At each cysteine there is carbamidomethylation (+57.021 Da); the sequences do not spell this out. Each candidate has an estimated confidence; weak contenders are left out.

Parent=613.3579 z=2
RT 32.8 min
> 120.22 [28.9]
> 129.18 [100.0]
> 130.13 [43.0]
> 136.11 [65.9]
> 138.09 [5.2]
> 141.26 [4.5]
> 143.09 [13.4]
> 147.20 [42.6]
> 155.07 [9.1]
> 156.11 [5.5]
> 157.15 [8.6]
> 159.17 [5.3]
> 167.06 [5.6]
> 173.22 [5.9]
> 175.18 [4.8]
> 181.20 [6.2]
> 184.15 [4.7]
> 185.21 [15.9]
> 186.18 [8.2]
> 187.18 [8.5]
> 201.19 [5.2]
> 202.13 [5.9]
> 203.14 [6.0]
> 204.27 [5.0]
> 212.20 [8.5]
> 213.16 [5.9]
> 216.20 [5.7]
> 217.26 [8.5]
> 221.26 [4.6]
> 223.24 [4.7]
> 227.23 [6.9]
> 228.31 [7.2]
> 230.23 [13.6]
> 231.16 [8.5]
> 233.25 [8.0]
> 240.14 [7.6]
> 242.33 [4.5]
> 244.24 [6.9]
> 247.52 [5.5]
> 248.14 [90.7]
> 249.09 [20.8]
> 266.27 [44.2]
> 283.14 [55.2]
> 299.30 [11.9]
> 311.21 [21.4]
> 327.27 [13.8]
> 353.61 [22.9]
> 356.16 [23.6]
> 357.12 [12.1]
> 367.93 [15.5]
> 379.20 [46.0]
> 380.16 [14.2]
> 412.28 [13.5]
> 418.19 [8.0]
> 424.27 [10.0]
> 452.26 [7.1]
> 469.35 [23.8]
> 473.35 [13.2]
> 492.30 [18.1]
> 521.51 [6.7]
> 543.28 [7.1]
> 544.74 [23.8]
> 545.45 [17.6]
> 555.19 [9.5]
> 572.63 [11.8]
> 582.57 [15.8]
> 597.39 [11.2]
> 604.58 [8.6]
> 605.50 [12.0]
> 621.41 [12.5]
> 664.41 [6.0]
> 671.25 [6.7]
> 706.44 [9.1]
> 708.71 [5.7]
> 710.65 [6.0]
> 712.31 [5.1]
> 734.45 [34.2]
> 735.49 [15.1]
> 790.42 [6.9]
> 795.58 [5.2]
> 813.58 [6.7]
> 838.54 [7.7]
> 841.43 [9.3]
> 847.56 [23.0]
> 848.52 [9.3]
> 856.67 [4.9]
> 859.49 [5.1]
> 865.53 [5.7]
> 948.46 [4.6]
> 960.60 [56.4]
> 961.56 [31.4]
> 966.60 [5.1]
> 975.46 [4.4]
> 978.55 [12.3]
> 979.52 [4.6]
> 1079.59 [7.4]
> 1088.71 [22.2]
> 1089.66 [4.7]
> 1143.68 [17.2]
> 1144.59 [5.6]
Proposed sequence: HKGINALIMTK (confident)
Modifications: none
Molecular formula: C54H96N16O14S
Precursor error: -0.0 ppm
Matched intensity: 47%
Backbone bonds with an ion: 9 of 10
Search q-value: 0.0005
Residues the ladder does not order: N5-A6
Fragment annotation:
129.18,y1-H2O
147.20,y1
230.23,y2-H2O
248.14,y2 or b2-H2O
266.27,b2
311.21,b6^2+
367.93,b7^2+
379.20,y3
380.16,y3 isotope
418.19,b4-H2O
424.27,b8^2+
452.26,y8^2+
492.30,y4
604.58,precursor-H2O^2+
605.50,y5
621.41,b6
706.44,a7
734.45,b7
735.49,b7 isotope
790.42,y7
847.56,b8
848.52,b8 isotope
960.60,y9
961.56,y9 isotope
978.55,b9
979.52,b9 isotope
1079.59,b10
1088.71,y10
1089.66,y10 isotope

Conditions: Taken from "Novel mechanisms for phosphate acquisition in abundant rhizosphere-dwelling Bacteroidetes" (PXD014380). The origin of the sample is Flavobacterium sp. 316. Sample details: strain: DSM2064 (UW101); treatment: phosphate replete; dose: 1.4 mM KH2PO4; medium: Minimal A medium with glucose. Cleaved with trypsin. Acquisition was done on Orbitrap Fusion ETD. Low-resolution MS/MS; allow 0.5 m/z on fragment masses.